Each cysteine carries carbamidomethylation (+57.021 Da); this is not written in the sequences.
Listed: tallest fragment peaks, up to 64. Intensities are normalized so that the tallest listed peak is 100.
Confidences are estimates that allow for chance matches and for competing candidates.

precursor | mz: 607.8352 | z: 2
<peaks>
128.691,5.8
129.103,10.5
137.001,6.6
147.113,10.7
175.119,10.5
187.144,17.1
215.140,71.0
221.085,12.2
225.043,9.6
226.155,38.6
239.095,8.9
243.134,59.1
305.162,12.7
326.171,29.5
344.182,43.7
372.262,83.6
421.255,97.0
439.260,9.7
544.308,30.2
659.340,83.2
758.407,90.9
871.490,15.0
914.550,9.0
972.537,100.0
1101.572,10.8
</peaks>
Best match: IETIVN(deam)GDPKK 99%
Share of listed intensity explained: 78%
Protein: Clustered mitochondria protein homolog (LOC113499022, A0A7E5W4F5)
Organism: Trichoplusia ni
Precursor neutral mass: 1213.656 Da
Residues whose order the peaks leave open: G7-D8, P9-K10
Peak assignments: y1-H2O at 129.103, y1 at 147.113, a2 at 215.140, internal PK at 226.155, b2 at 243.134, b3-H2O at 326.171, b3 at 344.182, y3 at 372.262, b4-H2O at 439.260, y5 at 544.308, y6 at 659.340, y7 at 758.407, y8 at 871.490, y9 at 972.537, y10 at 1101.572

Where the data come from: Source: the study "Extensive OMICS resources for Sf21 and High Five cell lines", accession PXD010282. The study covers Spodoptera frugiperda and Trichoplusia ni. Experimental condition: strain: High Five; material: cells; extract: tryptic peptides, high pH reversed-phase prefractionated; method: MaxQuant Andromeda peak list, HCD FTMS. Enzyme: trypsin. Note that fragments of known charge are reported as if singly charged.